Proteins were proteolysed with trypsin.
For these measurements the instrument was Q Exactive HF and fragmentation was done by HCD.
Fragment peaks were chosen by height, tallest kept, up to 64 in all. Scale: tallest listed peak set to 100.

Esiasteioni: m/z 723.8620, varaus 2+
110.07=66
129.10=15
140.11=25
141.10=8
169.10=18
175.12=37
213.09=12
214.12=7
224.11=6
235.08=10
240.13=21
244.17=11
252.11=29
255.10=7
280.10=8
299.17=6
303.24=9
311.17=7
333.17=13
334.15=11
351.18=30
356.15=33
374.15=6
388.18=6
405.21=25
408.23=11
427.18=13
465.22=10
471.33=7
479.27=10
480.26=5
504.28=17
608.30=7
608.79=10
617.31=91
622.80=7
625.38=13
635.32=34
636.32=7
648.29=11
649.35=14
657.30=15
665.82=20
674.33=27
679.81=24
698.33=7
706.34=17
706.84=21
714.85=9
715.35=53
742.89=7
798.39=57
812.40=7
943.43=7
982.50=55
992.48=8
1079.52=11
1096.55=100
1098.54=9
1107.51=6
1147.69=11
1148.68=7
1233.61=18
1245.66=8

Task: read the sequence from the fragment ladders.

Taking the precursor at m/z 723.8620 with its charge of 2+, we get a neutral mass of 1445.709 Da.

y-ion series, C-terminus onward, starting at 19.018 (water plus a proton):
y1 175.12: +156.10 = R
y3 405.21: +230.09 = a gap that could be E + T, or M + V
y4 504.28: +99.07 = V
y5 635.32: +131.04 = M
y6 798.39: +163.07 = Y
y ion 982.50: +184.11 = a gap that could be A + L/I
y ion 1096.55: +114.05 = N
y ion 1233.61: +137.06 = H
Mass difference, last y ion to MH+: 213.11 = a gap that could be G + R, or N + V

Start at 1.007 (a proton) and follow the b series from the N-terminus:
b2 214.12: +213.11 = a gap that could be G + R, or N + V
b3 351.18: +137.06 = H
b4 465.22: +114.04 = N
b ion 649.35: +184.13 = a gap that could be A + L/I
b ion 812.40: +163.05 = Y

So far the sequence reads [gap 213.11]HN[gap 184.13]YMV[gap 230.09]R, with masses in place of the unread parts.

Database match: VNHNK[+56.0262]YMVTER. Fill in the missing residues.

213.11 Da is VN, whose residues add up to 213.111.
184.13 Da is K[+56.0262], whose residues add up to 184.121.
230.09 Da is TE, whose residues add up to 230.090.
Peptide mass: 1445.709 Da (calculated).

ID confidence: high, 90%
Fragment annotation: 175.12 y1, 405.21 y3, 504.28 y4, 635.32 y5, 798.39 y6, 982.50 y7, 1096.55 y8, 1233.61 y9, 617.31 y9^2, 674.33 y10^2, 214.12 b2, 351.18 b3, 465.22 b4, 649.35 b5, 812.40 b6, 388.18 y3-NH3, 1079.52 y8-NH3, 608.30 y9-H2O^2, 608.79 y9-NH3^2, 665.82 y10-NH3^2, 333.17 b3-H2O, 334.15 b3-NH3, 714.85 parent-H2O^2, 715.35 parent-NH3^2, 224.11 int(NH-CO), 252.11 int(NH), 299.17 int(NK[+56.0262]), 110.07 imm(H)